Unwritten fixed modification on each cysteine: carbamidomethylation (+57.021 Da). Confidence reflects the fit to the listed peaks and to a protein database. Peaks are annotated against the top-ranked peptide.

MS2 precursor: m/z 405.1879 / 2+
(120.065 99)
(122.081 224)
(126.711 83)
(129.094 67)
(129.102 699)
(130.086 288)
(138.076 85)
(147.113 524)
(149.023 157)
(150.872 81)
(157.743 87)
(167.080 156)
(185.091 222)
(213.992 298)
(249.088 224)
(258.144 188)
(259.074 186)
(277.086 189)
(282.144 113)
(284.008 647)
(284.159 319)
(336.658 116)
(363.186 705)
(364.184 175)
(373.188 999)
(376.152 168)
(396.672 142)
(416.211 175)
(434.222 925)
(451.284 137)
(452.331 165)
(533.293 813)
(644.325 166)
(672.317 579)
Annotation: {"y1+": 147.113, "y3+": 363.186, "y4+": 434.222, "y5+": 533.293, "b2+": 277.086, "b3+": 376.152, "y1-H2O+": 129.102, "y1-NH3+": 130.086, "y2-H2O+": 258.144, "y4-H2O+": 416.211, "y6-H2O+": 644.325, "b2-H2O+": 259.074, "a2+": 249.088, "precursor-CH4SO++": 373.188, "precursor-NH3++": 396.672}
Top hit: M(ox)EVASEK
Estimated confidence: 0.98
Competing matches: none
Modified residues: oxidation on M1
Calculated mass: 808.3637 Da
Mass error: -3.0 ppm
Protein: Nuclear pore complex protein Nup50 (NUP50, Q9UKX7)
Protein positions: 251-257
Organism: Homo sapiens
Observed mass: 808.361 Da

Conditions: The sample is from Homo sapiens. The protein sample was treated with trypsin for digestion. Fragmentation used: HCD.